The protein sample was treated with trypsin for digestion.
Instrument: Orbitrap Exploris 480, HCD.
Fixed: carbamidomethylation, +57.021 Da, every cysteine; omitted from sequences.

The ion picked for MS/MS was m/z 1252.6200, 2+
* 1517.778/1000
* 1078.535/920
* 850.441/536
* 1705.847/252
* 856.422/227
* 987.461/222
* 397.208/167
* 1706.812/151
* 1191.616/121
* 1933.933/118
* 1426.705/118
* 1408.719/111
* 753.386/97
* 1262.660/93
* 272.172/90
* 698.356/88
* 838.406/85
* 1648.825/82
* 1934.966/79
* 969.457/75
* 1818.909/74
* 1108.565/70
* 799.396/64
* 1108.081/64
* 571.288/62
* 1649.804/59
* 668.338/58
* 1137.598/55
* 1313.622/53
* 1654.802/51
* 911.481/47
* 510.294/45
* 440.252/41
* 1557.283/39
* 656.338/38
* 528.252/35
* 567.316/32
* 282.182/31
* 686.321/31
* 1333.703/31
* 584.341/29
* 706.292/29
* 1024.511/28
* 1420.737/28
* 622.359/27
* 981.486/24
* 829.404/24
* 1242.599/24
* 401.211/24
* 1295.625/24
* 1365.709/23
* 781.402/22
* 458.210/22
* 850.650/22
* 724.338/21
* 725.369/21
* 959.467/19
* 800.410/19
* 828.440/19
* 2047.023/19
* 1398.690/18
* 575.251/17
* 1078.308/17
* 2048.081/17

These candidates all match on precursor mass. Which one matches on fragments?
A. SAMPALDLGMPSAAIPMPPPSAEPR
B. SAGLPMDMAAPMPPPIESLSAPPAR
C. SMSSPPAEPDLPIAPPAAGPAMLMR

SAMPALDLGMPSAAIPMPPPSAEPR, option A.

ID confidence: very strong
What each peak is: y2+ = 272.172, y3+ = 401.211, y6+ = 656.338, y7+ = 753.386, y8+ = 850.441, y9+ = 981.486, y10+ = 1078.535, y11+ = 1191.616, y12+ = 1262.660, y13+ = 1333.703, y14+ = 1420.737, y15+ = 1517.778, y16+ = 1648.825, y17+ = 1705.847, y18+ = 1818.909, y19+ = 1933.933, y20+ = 2047.023, y22++ = 1108.081, b5+ = 458.210, b6+ = 571.288, b7+ = 686.321, b8+ = 799.396, b9+ = 856.422, b10+ = 987.461, b13+ = 1242.599, b14+ = 1313.622, b15+ = 1426.705, b17+ = 1654.802, b8-H2O+ = 781.402, b9-H2O+ = 838.406, b10-H2O+ = 969.457, b14-H2O+ = 1295.625, b15-H2O+ = 1408.719, a10+ = 959.467, int PAL = 282.182, int PALD = 397.208, int PSAAI = 440.252, int PALDL = 510.294, int PALDLG = 567.316